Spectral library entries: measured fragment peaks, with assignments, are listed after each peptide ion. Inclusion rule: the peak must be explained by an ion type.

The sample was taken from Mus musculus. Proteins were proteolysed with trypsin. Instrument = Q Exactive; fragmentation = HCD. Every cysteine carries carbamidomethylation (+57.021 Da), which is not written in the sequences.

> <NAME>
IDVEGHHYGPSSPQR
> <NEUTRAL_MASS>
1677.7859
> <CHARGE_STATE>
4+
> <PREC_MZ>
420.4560
127.087  0.063 = int. GP-CO
136.076  0.473 = Y immonium
155.082  0.049 = int. GP
158.093  0.049 = y1-NH3
175.119  0.437 = y1
187.108  0.546 = int. DV-CO
200.619  0.438 = y3++
201.123  0.442 = a2
215.103  0.126 = int. DV
226.119  0.092 = int. PQ
229.118  0.318 = b2
286.151  0.086 = y2-NH3
301.130  0.054 = int. HY
303.178  0.244 = y2
324.129  0.050 = int. EGH
336.175  0.060 = y6++
383.206  0.090 = y3-NH3
400.232  1.000 = y3
461.187  0.057 = int. EGHH
487.262  0.147 = y4
504.729  0.160 = b9++
574.294  0.107 = y5
587.768  0.102 = b11-H2O++
671.352  0.057 = y6
728.371  0.068 = y7
891.432  0.051 = y8
Probability: 0.99

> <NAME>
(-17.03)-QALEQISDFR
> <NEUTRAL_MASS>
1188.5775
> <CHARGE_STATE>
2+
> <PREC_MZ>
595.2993
84.045  0.108 = a1
86.097  1.000 = L/I immonium
102.055  0.179 = E immonium
120.081  0.271 = F immonium
175.119  0.148 = y1
240.097  0.102 = int. EQ-H2O
243.136  0.168 = int. LE
258.109  0.072 = int. EQ
296.161  0.157 = b3
322.188  0.433 = y2
425.204  0.094 = b4
524.248  0.148 = y4
637.330  0.219 = y5
765.388  0.106 = y6
Probability: 0.99